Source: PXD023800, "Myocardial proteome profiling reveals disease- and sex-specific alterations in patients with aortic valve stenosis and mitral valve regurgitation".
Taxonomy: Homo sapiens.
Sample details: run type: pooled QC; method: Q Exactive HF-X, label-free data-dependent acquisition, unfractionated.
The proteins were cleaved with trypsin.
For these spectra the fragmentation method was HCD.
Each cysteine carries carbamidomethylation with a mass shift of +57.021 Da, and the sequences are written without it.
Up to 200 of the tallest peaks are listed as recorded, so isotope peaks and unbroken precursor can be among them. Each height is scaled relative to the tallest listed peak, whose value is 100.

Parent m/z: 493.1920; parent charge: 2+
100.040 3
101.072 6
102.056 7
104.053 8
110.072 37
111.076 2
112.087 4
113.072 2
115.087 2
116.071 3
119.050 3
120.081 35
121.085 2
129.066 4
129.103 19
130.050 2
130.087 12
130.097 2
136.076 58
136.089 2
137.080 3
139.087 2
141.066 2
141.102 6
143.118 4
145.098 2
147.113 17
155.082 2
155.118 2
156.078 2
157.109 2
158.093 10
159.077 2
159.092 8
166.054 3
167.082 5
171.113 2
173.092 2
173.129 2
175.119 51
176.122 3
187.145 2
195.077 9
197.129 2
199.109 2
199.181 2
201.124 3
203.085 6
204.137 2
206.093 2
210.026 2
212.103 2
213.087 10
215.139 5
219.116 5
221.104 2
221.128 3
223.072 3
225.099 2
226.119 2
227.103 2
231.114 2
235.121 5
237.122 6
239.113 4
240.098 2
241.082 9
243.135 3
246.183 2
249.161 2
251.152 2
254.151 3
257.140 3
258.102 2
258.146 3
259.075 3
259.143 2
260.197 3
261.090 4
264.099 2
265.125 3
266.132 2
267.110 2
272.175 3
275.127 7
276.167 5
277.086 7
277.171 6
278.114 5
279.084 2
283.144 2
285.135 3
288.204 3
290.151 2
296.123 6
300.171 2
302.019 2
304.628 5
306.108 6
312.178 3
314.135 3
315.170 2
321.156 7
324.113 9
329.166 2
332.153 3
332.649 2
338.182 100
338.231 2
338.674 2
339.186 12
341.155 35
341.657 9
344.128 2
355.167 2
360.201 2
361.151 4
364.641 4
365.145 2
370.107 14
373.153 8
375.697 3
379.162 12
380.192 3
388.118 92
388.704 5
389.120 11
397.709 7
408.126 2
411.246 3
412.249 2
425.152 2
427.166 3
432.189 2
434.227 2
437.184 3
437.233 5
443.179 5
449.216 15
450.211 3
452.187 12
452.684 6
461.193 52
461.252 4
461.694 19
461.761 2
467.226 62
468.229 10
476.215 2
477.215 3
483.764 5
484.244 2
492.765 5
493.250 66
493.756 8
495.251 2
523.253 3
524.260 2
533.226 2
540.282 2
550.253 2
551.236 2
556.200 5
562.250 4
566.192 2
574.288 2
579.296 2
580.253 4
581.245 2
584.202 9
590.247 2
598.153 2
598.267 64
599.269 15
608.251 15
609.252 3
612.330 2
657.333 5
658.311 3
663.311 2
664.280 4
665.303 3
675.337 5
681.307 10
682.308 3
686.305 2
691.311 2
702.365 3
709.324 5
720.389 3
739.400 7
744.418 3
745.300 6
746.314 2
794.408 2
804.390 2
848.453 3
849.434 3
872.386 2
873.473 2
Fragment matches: [(175.119, "y1 +R"), (338.182, "y2 +Y"), (467.226, "y3 +E"), (598.267, "y4 +M"), (745.300, "y5 +M[+15.9949]"), (373.153, "y5(2+)"), (241.082, "b2 +[-17.0265]-QE"), (388.118, "b3 +M[+15.9949]"), (157.109, "y1-18"), (158.093, "y1-17"), (321.156, "y2-17"), (449.216, "y3-18"), (580.253, "y4-18"), (581.245, "y4-17"), (681.307, "y5-64"), (341.155, "y5-64(2+)"), (364.641, "y5-17(2+)"), (223.072, "b2-18"), (370.107, "b3-18"), (584.202, "b5-64"), (213.087, "a2"), (461.193, "precursor-64(2+)"), (259.075, "internal-EM[+15.9949]-18"), (261.090, "internal-ME"), (277.086, "internal-EM[+15.9949]"), (279.084, "internal-M[+15.9949]M"), (408.126, "internal-EM[+15.9949]M"), (101.072, "Q immonium"), (102.056, "E immonium"), (104.053, "M immonium"), (112.087, "R-17 immonium"), (136.076, "Y immonium"), (137.080, "Y immonium M+1"), (176.122, "y1 M+1"), (339.186, "y2 M+1"), (341.657, "y5-64(2+) M+1"), (365.145, "y5-17(2+) M+1"), (389.120, "b3 M+1"), (461.694, "precursor-64(2+) M+1"), (468.229, "y3 M+1"), (599.269, "y4 M+1"), (682.308, "y5-64 M+1")]
Top hit: [-17.0265]-QEM[+15.9949]MEYR
Match confidence: 0.99
Formula: C40H60N10O15S2; Precursor mass error: +1.4 ppm; Intensity explained: 52%; Bond coverage: 5 of 6; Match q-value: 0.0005; From protein: Desmin (DES, P17661); Position in protein: 319-325; Species: Homo sapiens; Measured neutral mass: 984.369 Da